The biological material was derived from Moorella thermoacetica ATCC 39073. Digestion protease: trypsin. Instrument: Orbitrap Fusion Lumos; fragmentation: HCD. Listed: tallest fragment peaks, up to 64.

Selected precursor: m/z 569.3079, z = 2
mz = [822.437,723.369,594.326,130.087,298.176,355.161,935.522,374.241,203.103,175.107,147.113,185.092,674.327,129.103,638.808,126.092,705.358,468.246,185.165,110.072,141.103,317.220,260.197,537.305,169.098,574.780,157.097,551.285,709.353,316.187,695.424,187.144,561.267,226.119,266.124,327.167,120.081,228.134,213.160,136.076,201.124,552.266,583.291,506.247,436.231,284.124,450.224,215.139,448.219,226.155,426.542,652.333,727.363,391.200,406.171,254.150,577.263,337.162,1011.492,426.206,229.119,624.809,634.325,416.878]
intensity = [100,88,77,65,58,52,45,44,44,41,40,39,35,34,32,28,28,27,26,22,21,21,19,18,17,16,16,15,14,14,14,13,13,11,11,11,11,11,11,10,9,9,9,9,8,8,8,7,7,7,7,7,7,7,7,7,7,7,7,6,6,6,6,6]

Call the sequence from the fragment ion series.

The precursor has m/z 569.3079 and charge 2+, which gives a neutral mass of 1136.601 Da.

y series, read from the C-terminus, starting from water plus a proton (19.018):
y1 147.113: +128.095 = K
y 317.220: +170.107 = possibly A + V, or G + L/I (order not shown)
y 374.241: +57.021 = G
y 537.305: +163.064 = Y
y 594.326: +57.021 = G
y 723.369: +129.043 = E
y 822.437: +99.068 = V
y 935.522: +113.085 = L/I
Spacing between the final y ion and MH+: 202.09 = possibly A + M, or T + T (order not shown)

b series (read from the N-terminus; start 1.007, a proton):
b2 203.103: +202.096 = possibly A + M, or T + T (order not shown)
b3 316.187: +113.084 = L/I

So far the sequence reads [gap 202.096]LVEGYG[gap 170.107]K, with masses in place of the unread parts. L stands for leucine or isoleucine, which have the same mass.

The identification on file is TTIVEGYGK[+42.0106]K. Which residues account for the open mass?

202.096 = TT (calculated 202.095)
170.107 = K[+42.0106] (calculated 170.106)
Peptide mass: 1136.608 Da (calculated).

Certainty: 0.90
Peak assignments:
147.11  y1
317.22  y2
374.24  y3
537.31  y4
594.33  y5
723.37  y6
822.44  y7
935.52  y8
203.10  b2
316.19  b3
129.10  y1-18
130.09  y1-17
705.36  y6-18
185.09  b2-18
298.18  b3-18
175.11  a2
185.17  internal IV-28
187.14  internal TI-28
201.12  internal VE-28
213.16  internal IV
215.14  internal TI
228.13  internal GK[+42.0106]
229.12  internal VE
391.20  internal YGK[+42.0106]
448.22  internal GYGK[+42.0106]
126.09  Imm-K(ac)-17
136.08  Imm-Y